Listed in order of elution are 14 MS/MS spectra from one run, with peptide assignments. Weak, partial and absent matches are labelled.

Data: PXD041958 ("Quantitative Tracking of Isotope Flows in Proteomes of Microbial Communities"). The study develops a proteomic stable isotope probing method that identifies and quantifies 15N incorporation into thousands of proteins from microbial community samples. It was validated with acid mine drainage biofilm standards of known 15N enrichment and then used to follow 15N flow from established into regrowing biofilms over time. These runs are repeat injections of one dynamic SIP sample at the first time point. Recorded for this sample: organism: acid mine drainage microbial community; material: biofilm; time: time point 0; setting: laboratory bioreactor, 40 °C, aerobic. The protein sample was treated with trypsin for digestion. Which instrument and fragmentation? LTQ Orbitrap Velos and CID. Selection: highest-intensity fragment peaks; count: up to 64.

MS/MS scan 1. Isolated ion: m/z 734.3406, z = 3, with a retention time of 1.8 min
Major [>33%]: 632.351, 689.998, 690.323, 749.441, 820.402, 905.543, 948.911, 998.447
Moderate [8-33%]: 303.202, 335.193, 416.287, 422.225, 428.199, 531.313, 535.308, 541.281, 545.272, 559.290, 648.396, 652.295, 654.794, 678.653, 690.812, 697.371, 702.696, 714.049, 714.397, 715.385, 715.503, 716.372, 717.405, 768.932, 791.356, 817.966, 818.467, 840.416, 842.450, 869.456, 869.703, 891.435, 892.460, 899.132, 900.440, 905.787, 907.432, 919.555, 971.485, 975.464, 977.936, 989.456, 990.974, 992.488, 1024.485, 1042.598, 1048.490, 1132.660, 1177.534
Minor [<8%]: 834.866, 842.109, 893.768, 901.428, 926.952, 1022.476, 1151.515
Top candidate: SMEATSALSAVEMACWDIVGK at M+2
P(correct): 0.99
Close rivals: none
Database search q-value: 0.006
Identified fragments: 303.20 = y3; 416.29 = y4; 531.31 = y5; 717.41 = y6; 791.36 = b8; 820.40 = y7; 840.42 = y16^2; 891.44 = y8; 990.97 = y19^2; 1022.48 = y9; 1048.49 = b11; 1151.52 = y10; 1177.53 = b12

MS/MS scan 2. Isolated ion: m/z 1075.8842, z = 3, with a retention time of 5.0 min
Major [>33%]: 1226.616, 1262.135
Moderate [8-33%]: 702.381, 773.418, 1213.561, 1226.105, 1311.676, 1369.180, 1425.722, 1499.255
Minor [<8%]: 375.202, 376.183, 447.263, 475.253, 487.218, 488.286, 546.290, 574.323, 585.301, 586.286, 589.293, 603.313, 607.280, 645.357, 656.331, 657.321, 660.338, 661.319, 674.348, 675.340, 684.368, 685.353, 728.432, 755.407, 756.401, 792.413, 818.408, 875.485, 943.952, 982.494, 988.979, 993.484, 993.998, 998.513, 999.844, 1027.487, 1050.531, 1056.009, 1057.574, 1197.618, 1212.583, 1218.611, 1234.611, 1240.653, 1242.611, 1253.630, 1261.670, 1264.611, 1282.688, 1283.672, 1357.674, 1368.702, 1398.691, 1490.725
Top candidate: VQFIDVAPQQIVSVATAMIPFLEHN(+0.98)DANR at M+1
P(correct): 0.90
Close rivals: none
Identified fragments: 375.20 = b3; 376.18 = int(FID); 475.25 = int(FIDV); 488.29 = b4; 585.30 = b5-H2O; 586.29 = b5-NH3; 603.31 = b5; 607.28 = y10^2; 684.37 = b6-H2O; 685.35 = b6-NH3; 702.38 = b6; 755.41 = b7-H2O; 773.42 = b7; 943.95 = y17^2; 993.48 = y18^2; 999.84 = y27^3; 1213.56 = y10; 1226.62 = y22^2; 1253.63 = y23-NH3^2; 1262.14 = y23^2; 1311.68 = y24^2; 1369.18 = y25^2; 1425.72 = y26^2; 1499.26 = y27^2

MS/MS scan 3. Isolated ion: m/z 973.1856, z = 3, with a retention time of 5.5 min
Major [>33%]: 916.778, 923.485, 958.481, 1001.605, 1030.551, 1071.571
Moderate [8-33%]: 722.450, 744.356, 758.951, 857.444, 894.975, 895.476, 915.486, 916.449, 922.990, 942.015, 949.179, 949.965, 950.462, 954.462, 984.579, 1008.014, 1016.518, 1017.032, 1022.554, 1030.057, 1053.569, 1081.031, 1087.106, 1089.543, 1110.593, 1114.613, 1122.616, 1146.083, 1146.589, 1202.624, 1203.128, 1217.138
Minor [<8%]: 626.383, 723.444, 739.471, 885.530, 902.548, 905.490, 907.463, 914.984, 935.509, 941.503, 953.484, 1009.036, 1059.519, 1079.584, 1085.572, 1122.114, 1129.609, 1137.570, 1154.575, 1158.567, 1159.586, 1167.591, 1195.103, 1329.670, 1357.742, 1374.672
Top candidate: LLNTALIYVPPVSVLDAVM(+15.99)ECLDNGIK at M+1
P(correct): 0.60
Close rivals: none
Identified fragments: 626.38 = b6; 722.45 = b7-NH3; 739.47 = b7; 902.55 = b8; 949.97 = y18-NH3^2; 950.46 = y18-NH3^2 iso1; 958.48 = y18^2; 984.58 = b9-NH3; 1001.61 = b9; 1008.01 = y19^2; 1081.03 = y20-NH3^2; 1089.54 = y20^2; 1137.57 = y21-NH3^2; 1146.08 = y21^2; 1146.59 = y21^2 iso1; 1202.62 = y22^2; 1203.13 = y22^2 iso1

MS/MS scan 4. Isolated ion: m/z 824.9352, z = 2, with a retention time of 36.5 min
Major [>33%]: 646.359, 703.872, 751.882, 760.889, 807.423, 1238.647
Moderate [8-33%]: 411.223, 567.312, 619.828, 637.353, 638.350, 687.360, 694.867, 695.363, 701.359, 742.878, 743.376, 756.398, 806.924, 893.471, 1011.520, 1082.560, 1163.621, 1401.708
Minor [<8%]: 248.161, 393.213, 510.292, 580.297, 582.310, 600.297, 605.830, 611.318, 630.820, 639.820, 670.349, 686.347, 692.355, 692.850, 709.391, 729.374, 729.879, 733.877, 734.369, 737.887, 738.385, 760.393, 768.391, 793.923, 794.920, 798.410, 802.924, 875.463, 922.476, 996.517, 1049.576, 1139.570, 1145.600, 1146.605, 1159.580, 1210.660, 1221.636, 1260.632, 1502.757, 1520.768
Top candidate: IQ(+0.98)DKNRPSAAGVYTK
P(correct): 0.99
Close rivals: none
Precursor error: -1.3 ppm
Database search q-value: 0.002
Identified fragments: 248.16 = y2; 393.21 = y3-H2O; 411.22 = y3; 510.29 = y4; 567.31 = y5; 582.31 = y11^2; 600.30 = b5; 611.32 = b12-NH3^2; 619.83 = b12^2; 637.35 = y12-H2O^2; 638.35 = y6; 646.36 = y12^2; 692.36 = y7-NH3; 692.85 = b13-NH3^2; 694.87 = y13-H2O^2; 695.36 = y13-NH3^2; 701.36 = b13^2; 703.87 = y13^2; 709.39 = y7; 738.39 = b6-H2O; 742.88 = b14-H2O^2; 743.38 = b14-NH3^2; 751.88 = b14^2; 756.40 = b6; 768.39 = y14^2; 875.46 = y9-H2O; 893.47 = y9; 922.48 = b8-H2O; 1011.52 = b9; 1049.58 = y10; 1082.56 = b10; 1139.57 = b11; 1145.60 = y11-H2O; 1146.61 = y11-H2O iso1; 1163.62 = y11; 1210.66 = a12; 1238.65 = b12; 1401.71 = b13; 1502.76 = b14

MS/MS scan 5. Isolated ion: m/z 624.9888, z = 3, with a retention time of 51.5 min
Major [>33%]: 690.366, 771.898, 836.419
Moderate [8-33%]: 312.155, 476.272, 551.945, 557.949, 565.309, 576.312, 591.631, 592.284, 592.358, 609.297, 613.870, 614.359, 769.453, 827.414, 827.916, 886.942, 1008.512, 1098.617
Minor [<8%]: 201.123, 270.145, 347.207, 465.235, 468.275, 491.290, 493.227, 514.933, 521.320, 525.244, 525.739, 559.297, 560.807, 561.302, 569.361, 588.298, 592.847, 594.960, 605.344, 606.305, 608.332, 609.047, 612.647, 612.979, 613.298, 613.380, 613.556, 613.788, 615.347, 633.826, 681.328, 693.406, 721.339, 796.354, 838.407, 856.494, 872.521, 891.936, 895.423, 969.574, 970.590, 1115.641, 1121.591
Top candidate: VTEYLDSENKKGYGLR at M+1
P(correct): 0.99
Close rivals: none
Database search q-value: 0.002
Identified fragments: 201.12 = b2; 312.16 = b3-H2O; 347.21 = y6^2; 465.24 = a4; 468.28 = y8^2; 493.23 = b4; 514.93 = y13^3; 557.95 = y14^3; 565.31 = y5; 576.31 = y10^2; 588.30 = b5-H2O; 591.63 = y15^3; 633.83 = y11^2; 690.37 = y12^2; 693.41 = y6; 721.34 = b6; 771.90 = y13^2; 827.41 = y14-H2O^2; 827.92 = y14-H2O^2 iso1; 836.42 = y14^2; 886.94 = y15^2

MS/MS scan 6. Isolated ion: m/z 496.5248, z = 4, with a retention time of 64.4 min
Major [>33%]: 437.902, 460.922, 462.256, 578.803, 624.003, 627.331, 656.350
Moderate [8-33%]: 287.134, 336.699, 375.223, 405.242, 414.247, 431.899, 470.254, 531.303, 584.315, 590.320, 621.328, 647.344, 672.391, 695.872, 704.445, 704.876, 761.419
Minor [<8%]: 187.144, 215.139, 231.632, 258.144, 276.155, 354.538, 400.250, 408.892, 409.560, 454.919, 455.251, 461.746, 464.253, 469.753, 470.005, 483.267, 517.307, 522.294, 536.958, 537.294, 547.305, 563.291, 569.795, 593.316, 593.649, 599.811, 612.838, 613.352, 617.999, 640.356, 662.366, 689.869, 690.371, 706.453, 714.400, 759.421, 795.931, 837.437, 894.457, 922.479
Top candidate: LTEILKQ(+0.98)PHYSPISVEK
P(correct): 0.90
Close rivals: none
Precursor error: -1.2 ppm
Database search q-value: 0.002
Identified fragments: 187.14 = a2; 215.14 = b2; 231.63 = y4^2; 258.14 = y2-H2O; 276.16 = y2; 336.70 = y6^2; 354.54 = b9^3; 375.22 = y3; 405.24 = b7-H2O^2; 408.89 = b10^3; 414.25 = b7^2; 437.90 = b11^3; 461.75 = y8^2; 462.26 = y4; 470.25 = b12^3; 522.29 = b9-H2O^2; 531.30 = b9^2; 536.96 = b14^3; 537.29 = b14^3 iso1; 547.31 = y14^3; 569.80 = y10-H2O^2; 578.80 = y10^2; 590.32 = y15^3; 612.84 = b10^2; 624.00 = y16^3; 647.34 = b11-H2O^2; 656.35 = b11^2; 672.39 = y6; 695.87 = b12-H2O^2; 704.88 = b12^2; 759.42 = y7; 761.42 = b13^2; 795.93 = b14-H2O^2; 922.48 = y8

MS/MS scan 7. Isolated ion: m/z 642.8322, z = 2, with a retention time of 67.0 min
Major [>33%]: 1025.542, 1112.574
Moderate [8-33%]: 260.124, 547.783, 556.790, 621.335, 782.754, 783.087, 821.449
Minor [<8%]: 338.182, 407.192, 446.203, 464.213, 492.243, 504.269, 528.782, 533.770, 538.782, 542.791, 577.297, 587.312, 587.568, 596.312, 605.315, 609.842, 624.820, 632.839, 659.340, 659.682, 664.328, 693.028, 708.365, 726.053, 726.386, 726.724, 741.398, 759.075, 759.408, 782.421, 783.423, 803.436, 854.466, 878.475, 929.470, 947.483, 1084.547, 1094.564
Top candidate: TVHPSVSLGFSPG
P(correct): 0.99
Close rivals: none
Precursor error: -0.9 ppm
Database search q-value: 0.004
Identified fragments: 260.12 = y3; 338.18 = b3; 407.19 = y4; 446.20 = y5-H2O; 464.21 = y5; 504.27 = b10-H2O^2; 533.77 = y11-H2O^2; 547.78 = b11-H2O^2; 556.79 = b11^2; 577.30 = y6; 596.31 = b12-H2O^2; 605.32 = b12^2; 621.34 = b6; 664.33 = y7; 708.37 = b7; 803.44 = b8-H2O; 821.45 = b8; 878.48 = b9; 929.47 = y10-H2O; 947.48 = y10; 1025.54 = b10; 1084.55 = y11; 1094.56 = b11-H2O; 1112.57 = b11

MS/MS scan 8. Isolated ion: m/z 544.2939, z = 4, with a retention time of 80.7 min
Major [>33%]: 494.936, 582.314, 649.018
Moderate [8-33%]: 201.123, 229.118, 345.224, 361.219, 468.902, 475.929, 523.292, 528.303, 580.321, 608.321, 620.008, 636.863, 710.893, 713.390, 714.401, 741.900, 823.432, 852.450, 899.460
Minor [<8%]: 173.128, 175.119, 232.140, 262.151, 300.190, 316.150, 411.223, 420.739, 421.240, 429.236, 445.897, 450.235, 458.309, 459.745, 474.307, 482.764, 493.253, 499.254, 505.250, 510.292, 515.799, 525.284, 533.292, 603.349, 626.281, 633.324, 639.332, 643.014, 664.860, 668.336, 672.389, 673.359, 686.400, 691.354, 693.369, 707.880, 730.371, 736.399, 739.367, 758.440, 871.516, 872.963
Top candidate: DLSLVYGPLDSHPYKVELK at M+1
P(correct): 0.90
Close rivals: none
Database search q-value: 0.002
Identified fragments: 201.12 = a2; 229.12 = b2; 300.19 = y5-NH3^2; 316.15 = b3; 411.22 = b4-H2O; 429.24 = b4; 475.93 = y12^3; 494.94 = y13^3; 510.29 = b5-H2O; 528.30 = b5; 582.31 = y15^3; 608.32 = y10^2; 620.01 = y16^3; 649.02 = y17^3; 664.86 = y11^2; 673.36 = b6-H2O; 713.39 = y12^2; 730.37 = b7-H2O; 741.90 = y13^2; 823.43 = y14^2; 872.96 = y15^2

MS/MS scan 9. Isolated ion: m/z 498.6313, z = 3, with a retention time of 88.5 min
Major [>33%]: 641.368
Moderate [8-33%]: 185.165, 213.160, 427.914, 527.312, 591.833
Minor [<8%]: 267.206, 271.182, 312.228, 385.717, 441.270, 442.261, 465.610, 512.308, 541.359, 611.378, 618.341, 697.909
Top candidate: VLVQ(+0.98)AVLNDLRPR
P(correct): 0.99
Close rivals: none
Precursor error: -0.3 ppm
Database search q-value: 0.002
Identified fragments: 185.17 = a2; 213.16 = b2; 271.18 = y4^2; 312.23 = b3; 385.72 = y6^2; 427.91 = y11^3; 441.27 = b4; 442.26 = y7^2; 465.61 = y12^3; 512.31 = b5; 527.31 = y9^2; 541.36 = y4; 591.83 = y10^2; 611.38 = b6; 641.37 = y11^2; 697.91 = y12^2

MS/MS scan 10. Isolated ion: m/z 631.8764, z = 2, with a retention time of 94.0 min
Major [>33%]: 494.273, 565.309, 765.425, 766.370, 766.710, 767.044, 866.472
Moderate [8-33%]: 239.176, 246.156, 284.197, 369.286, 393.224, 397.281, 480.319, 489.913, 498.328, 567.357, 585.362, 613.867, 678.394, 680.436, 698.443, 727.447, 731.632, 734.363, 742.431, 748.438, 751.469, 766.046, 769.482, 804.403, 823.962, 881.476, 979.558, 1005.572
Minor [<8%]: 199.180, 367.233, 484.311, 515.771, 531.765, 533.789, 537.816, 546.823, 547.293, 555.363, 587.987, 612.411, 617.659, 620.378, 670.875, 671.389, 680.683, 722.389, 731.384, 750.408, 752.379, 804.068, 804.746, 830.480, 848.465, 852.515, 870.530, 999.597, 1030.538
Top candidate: IGLITSLATFAR
P(correct): 0.99
Close rivals: none
Precursor error: -0.9 ppm
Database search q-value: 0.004
Identified fragments: 246.16 = y2; 284.20 = b3; 369.29 = a4; 393.22 = y3; 397.28 = b4; 480.32 = b5-H2O; 494.27 = y4; 498.33 = b5; 537.82 = y10-H2O^2; 546.82 = y10^2; 547.29 = y5-H2O; 565.31 = y5; 585.36 = b6; 678.39 = y6; 680.44 = b7-H2O; 698.44 = b7; 751.47 = b8-H2O; 765.43 = y7; 769.48 = b8; 848.47 = y8-H2O; 852.52 = b9-H2O; 866.47 = y8; 870.53 = b9; 979.56 = y9

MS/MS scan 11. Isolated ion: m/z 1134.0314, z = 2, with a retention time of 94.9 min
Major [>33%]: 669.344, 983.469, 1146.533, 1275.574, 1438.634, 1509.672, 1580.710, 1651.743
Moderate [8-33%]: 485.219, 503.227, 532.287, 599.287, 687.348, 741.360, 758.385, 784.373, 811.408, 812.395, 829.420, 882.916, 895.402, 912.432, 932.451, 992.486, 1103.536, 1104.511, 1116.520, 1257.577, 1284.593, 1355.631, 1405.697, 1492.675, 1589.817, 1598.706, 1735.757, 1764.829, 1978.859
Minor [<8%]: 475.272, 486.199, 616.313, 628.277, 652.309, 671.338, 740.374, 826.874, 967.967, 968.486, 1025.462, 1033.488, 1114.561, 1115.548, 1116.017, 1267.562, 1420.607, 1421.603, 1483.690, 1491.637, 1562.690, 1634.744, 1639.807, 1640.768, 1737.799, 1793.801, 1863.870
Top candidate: SNMAVIAAAYQ(+0.98)YAQDHGWAAK
P(correct): 0.99
Close rivals: none
Precursor error: +0.2 ppm
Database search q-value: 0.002
Identified fragments: 475.27 = y4; 485.22 = b5-H2O; 486.20 = b5-NH3; 503.23 = b5; 532.29 = y5; 599.29 = b6-NH3; 616.31 = b6; 669.34 = y6; 687.35 = b7; 740.37 = b8-H2O; 741.36 = b8-NH3; 758.39 = b8; 784.37 = y7; 811.41 = b9-H2O; 812.40 = b9-NH3; 829.42 = b9; 882.92 = y16^2; 895.40 = y8-NH3; 912.43 = y8; 932.45 = y17^2; 967.97 = y18^2; 983.47 = y9; 992.49 = b10; 1025.46 = b19^2; 1033.49 = y19^2; 1104.51 = b11-NH3; 1146.53 = y10; 1257.58 = y11-H2O; 1267.56 = b12-NH3; 1275.57 = y11; 1284.59 = b12; 1355.63 = b13; 1420.61 = y12-H2O; 1421.60 = y12-NH3; 1438.63 = y12; 1483.69 = b14; 1509.67 = y13; 1562.69 = y14-H2O; 1580.71 = y14; 1598.71 = b15; 1651.74 = y15; 1735.76 = b16; 1764.83 = y16; 1978.86 = b18

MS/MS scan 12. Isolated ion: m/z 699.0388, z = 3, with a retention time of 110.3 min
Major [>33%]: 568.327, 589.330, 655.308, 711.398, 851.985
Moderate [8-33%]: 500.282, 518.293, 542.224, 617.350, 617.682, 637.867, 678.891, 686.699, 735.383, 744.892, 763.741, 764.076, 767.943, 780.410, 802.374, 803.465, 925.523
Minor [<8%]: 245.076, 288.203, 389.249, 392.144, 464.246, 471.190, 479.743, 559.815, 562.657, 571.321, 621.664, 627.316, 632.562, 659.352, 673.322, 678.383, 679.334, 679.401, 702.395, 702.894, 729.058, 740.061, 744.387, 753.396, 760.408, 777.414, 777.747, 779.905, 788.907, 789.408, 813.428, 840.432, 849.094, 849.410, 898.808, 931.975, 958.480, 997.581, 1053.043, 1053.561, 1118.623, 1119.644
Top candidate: EDFPAIFRPAFTLAQ(+0.98)TLR at M+1
P(correct): 0.50
Close rivals: none
Identified fragments: 245.08 = b2; 288.20 = y2; 389.25 = y3; 392.14 = b3; 471.19 = b4-H2O; 479.74 = b8-H2O^2; 500.28 = y4-H2O; 518.29 = y4; 542.22 = b5-H2O; 559.82 = y10^2; 568.33 = y15^3; 571.32 = y5-H2O; 589.33 = y5; 617.35 = y16^3; 617.68 = y16^3 iso1; 637.87 = y11^2; 655.31 = b6-H2O; 673.32 = b6; 702.40 = y12-H2O^2; 702.89 = y12-NH3^2; 711.40 = y12^2; 744.39 = b13-H2O^2; 744.89 = b13-NH3^2; 753.40 = b13^2; 767.94 = y13^2; 779.91 = b14-H2O^2; 780.41 = b14-NH3^2; 788.91 = b14^2; 789.41 = b14^2 iso1; 802.37 = b7-H2O; 803.47 = y7; 851.99 = y15^2; 925.52 = y16^2; 958.48 = b8-H2O; 1118.62 = y10

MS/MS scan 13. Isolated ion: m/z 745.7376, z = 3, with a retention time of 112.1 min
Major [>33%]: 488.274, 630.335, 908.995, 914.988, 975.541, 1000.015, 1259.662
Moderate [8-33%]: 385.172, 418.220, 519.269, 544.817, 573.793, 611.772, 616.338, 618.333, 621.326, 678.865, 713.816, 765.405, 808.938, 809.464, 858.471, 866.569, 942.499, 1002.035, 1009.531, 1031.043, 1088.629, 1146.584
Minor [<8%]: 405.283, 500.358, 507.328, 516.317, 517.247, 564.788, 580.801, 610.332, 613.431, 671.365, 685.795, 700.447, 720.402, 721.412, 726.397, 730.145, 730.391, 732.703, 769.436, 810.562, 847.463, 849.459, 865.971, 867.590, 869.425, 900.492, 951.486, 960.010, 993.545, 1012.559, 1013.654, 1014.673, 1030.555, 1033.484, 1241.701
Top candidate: EVDLHPDNLILPLFVTWGR at M+1
P(correct): 0.99
Close rivals: none
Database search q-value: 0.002
Identified fragments: 418.22 = y3; 488.27 = y8^2; 517.25 = b9^2; 519.27 = y4; 544.82 = y9^2; 564.79 = b10-H2O^2; 573.79 = b10^2; 618.33 = y5; 621.33 = b11-H2O^2; 630.34 = b11^2; 678.87 = b12^2; 726.40 = b13-H2O^2; 765.41 = y6; 808.94 = b14^2; 849.46 = b15-H2O^2; 858.47 = b15^2; 909.00 = b16^2; 975.54 = y8; 1002.04 = b17^2; 1030.56 = b18^2; 1088.63 = y9; 1146.58 = b10; 1259.66 = b11

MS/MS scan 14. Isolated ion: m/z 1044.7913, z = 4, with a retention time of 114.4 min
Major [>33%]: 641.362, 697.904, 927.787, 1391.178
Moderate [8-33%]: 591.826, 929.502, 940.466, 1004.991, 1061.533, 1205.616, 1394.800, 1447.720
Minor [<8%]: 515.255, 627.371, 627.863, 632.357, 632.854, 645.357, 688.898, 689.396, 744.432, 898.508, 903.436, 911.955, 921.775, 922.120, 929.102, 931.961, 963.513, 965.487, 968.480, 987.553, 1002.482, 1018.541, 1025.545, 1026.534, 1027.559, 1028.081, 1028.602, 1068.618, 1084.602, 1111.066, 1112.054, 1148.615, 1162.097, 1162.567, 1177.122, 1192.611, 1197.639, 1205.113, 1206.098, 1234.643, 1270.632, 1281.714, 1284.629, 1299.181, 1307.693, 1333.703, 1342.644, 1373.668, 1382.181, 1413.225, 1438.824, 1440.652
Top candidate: AAVNALKETGLNVIPGSMSTVIEGNTLDELFSAIEKGEEK at M+1
P(correct): 0.90
Close rivals: none
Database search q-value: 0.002
Identified fragments: 591.83 = b12^2; 632.36 = b13-H2O^2; 632.85 = b13-NH3^2; 641.36 = b13^2; 688.90 = b14-H2O^2; 689.40 = b14-NH3^2; 697.90 = b14^2; 898.51 = b9; 903.44 = y16-NH3^2; 911.96 = y16^2; 927.79 = y26^3; 931.96 = y17-NH3^2; 940.47 = y17^2; 965.49 = y27^3; 1004.99 = y18^2; 1018.54 = b21-H2O^2; 1027.56 = b21^2; 1061.53 = y19^2; 1068.62 = b11; 1111.07 = y20^2; 1148.62 = b23^2; 1177.12 = b24^2; 1205.11 = y22^2; 1205.62 = y22^2 iso1; 1270.63 = y23^2; 1281.71 = b13; 1342.64 = y25^2; 1382.18 = y26-H2O^2; 1391.18 = y26^2; 1394.80 = b14; 1447.72 = y27^2